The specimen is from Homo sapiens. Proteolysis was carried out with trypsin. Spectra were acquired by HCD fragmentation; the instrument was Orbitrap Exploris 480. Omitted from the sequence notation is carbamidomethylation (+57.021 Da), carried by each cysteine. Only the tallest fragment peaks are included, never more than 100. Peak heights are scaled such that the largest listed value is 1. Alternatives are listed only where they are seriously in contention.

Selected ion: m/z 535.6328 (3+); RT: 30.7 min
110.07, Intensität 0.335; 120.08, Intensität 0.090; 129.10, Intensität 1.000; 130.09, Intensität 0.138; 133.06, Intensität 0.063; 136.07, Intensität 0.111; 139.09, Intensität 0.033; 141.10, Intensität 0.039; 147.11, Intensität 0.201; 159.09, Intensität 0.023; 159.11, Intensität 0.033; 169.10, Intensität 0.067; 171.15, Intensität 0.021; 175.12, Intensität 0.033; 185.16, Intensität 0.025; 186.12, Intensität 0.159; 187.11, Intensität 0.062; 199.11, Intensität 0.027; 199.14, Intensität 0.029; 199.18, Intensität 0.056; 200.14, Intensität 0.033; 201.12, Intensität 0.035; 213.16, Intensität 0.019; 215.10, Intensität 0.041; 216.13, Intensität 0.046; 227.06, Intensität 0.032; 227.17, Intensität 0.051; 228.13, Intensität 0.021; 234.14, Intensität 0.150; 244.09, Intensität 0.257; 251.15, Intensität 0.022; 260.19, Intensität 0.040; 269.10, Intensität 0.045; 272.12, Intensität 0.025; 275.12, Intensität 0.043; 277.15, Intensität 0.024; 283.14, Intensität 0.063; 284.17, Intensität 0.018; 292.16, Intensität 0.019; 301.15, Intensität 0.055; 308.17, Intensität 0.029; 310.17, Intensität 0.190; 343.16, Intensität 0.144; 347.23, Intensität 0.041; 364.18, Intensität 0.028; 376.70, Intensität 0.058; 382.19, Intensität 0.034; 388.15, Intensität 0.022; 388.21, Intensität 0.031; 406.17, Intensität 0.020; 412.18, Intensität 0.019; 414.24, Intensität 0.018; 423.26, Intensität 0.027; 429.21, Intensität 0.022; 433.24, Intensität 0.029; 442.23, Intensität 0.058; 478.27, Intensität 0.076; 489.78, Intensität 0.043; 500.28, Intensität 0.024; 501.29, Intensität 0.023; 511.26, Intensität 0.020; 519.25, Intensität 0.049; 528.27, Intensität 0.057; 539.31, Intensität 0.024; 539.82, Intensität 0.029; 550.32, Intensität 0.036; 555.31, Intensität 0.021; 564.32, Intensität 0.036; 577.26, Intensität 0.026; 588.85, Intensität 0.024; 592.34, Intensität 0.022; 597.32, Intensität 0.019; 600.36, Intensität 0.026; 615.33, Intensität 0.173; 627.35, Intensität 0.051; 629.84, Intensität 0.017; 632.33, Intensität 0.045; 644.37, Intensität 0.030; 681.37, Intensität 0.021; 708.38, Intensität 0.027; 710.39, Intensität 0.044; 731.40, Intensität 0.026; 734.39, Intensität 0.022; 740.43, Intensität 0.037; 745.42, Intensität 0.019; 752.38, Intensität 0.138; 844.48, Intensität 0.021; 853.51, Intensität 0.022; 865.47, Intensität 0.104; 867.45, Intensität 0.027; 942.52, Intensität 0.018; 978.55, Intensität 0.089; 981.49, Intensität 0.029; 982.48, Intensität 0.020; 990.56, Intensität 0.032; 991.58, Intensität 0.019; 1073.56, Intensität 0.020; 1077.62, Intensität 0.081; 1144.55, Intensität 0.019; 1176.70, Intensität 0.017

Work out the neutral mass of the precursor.
Mass (neutral) 1603.877 Da, computed as (m/z − 1.00728) × 3.

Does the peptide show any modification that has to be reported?
Nope.

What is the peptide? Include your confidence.
GKDQVVILHHMLSK [confident]

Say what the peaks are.
110.07 [imm. H], 129.10 [y(1)-H2O], 130.09 [y(1)-NH3], 147.11 [y(1)], 169.10 [b(2)-NH3], 171.15 [internal VV-CO], 185.16 [internal VI-CO], 186.12 [b(2)], 199.14 [internal VV], 199.18 [internal IL-CO], 200.14 [internal QV-CO], 201.12 [internal LS], 213.16 [internal VI], 216.13 [y(2)-H2O], 227.17 [internal IL], 228.13 [internal QV], 234.14 [y(2)], 244.09 [internal DQ], 251.15 [internal LH], 269.10 [internal HM], 275.12 [internal HH], 283.14 [b(3)-H2O], 301.15 [b(3)], 308.17 [y(5) 2+], 343.16 [internal DQV], 347.23 [y(3)], 376.70 [y(6) 2+], 382.19 [internal HML], 388.21 [internal LHH], 406.17 [internal HHM], 412.18 [b(4)-NH3], 429.21 [b(4)], 433.24 [y(7) 2+], 442.23 [internal DQVV], 478.27 [y(4)], 489.78 [y(8) 2+], 500.28 [a(5)], 501.29 [internal ILHH], 511.26 [b(5)-NH3], 519.25 [internal LHHM], 528.27 [b(5)], 539.31 [y(9) 2+], 539.82 [y(9) 2+ iso1], 555.31 [b(10)-H2O 2+], 564.32 [b(10) 2+], 588.85 [y(10) 2+], 597.32 [y(5)-H2O], 615.33 [y(5)], 627.35 [b(6)], 629.84 [b(11) 2+], 644.37 [y(11)-NH3 2+], 710.39 [y(12) 2+], 734.39 [y(6)-H2O], 740.43 [b(7)], 752.38 [y(6)], 853.51 [b(8)], 865.47 [y(7)], 978.55 [y(8)], 990.56 [b(9)], 1077.62 [y(9)], 1176.70 [y(10)]

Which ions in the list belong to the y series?
y1, y2, y3, y4, y5, y6, y7, y8, y9, y10 and y12.

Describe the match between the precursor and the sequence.
With a calculated m/z of 535.6362, the error comes to -6.4 ppm.

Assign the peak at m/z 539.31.
m/z 539.31, ion y(9) 2+, the last 9 residues (VILHHMLSK), charge 2+.

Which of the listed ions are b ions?
b2, b3, b4, b5, b6, b7, b8, b9, b10 and b11.